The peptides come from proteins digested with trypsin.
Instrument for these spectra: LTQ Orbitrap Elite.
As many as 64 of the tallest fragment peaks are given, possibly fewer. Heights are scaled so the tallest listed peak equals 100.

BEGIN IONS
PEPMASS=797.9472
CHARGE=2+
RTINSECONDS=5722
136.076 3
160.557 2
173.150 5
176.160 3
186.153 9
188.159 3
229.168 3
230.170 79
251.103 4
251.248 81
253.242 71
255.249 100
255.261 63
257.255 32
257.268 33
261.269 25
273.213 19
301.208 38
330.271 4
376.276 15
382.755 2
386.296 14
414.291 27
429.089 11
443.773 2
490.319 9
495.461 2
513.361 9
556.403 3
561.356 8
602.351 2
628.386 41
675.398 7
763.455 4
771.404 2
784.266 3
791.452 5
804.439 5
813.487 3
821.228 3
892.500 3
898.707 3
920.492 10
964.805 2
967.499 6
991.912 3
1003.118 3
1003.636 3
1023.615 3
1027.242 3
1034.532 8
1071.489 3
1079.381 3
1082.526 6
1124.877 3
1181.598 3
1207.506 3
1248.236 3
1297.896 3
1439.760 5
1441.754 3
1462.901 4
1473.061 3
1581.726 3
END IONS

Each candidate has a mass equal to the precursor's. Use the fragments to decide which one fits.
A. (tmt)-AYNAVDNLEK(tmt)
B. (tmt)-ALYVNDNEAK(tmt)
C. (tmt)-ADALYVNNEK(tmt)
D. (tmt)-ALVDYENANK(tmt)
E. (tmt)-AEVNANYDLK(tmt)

The answer is D.

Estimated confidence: near certain, 99%
Peak labels: immonium Y 136.076, tag ion 230.170, a1 273.213, b1 301.208, y1 376.276, a2 386.296, b2 414.291, y2 490.319, b3 513.361, y3 561.356, b4 628.386, y4 675.398, a5 763.455, b5 791.452, y5 804.439, a6 892.500, b6 920.492, y6 967.499, b7 1034.532, y7 1082.526, y8 1181.598